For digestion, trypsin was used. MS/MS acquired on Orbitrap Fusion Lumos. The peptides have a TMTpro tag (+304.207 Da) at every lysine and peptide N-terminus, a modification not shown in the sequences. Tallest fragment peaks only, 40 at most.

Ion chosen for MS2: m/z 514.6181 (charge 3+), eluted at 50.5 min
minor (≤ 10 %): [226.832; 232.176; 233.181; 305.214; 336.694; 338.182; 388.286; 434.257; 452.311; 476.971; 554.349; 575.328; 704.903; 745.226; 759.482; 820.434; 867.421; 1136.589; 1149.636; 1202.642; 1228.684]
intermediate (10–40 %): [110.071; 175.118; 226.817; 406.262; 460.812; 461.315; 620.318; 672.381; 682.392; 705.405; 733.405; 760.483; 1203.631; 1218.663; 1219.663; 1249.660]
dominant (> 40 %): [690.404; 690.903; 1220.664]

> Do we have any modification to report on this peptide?
No modification to report.

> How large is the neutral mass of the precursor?
By the relation M = (m/z − 1.00728) × 3, M is 1540.832 Da.

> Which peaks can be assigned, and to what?
y1 175.118; y4 575.328; y5 672.381; y5(2+) 336.694; y9 1136.589; b1 406.262; b4 733.405; a4 705.405; imm(H) 110.071; intact tag 305.214

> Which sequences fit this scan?
TPETHPLTWR, 98%

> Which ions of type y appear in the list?
y1, y4, y5 and y9.